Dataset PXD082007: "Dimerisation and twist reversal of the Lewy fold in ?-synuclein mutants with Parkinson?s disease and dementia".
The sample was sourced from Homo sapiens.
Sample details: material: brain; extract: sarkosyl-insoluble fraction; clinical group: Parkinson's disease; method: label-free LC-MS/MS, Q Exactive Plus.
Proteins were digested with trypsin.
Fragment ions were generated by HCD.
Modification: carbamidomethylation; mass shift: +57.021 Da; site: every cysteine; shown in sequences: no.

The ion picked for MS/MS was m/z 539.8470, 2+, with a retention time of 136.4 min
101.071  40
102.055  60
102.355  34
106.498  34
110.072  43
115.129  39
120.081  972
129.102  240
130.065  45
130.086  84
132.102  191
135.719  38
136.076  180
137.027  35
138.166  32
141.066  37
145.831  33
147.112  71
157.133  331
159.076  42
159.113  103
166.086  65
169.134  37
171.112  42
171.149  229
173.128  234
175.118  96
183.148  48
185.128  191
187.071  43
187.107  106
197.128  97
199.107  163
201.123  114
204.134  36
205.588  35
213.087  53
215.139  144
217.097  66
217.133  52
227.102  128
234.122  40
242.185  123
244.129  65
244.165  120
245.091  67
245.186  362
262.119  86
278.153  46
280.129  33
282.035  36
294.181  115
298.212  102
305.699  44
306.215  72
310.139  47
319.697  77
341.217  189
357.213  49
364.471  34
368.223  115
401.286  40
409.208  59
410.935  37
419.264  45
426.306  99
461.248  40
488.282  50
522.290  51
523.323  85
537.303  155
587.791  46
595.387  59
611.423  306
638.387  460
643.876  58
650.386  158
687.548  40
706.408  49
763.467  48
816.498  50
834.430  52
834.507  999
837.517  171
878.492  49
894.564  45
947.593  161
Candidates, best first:
1) AILKDPPVIL (99%)
Modifications: none | Calculated monoisotopic mass: 1077.6798 Da | Explained intensity: 36% | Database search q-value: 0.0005 | Protein: Iron-sulfur clusters transporter ABCB7, mitochondrial (ABCB7, O75027) | Residues whose order the peaks leave open: A1-I2, D5-P6
Annotation: 132.102 y1, 245.186 y2, 894.564 y8, 185.128 b2, 298.212 b3, 426.306 b4, 638.387 b6, 319.697 b6++, 368.223 b7++, 834.507 b8, 947.593 b9, 763.467 y7-H2O, 523.323 b5-H2O, 816.498 b8-H2O, 157.133 a2, 294.181 internal PPV, 310.139 internal DPP, 357.213 internal LKD, 409.208 internal DPPV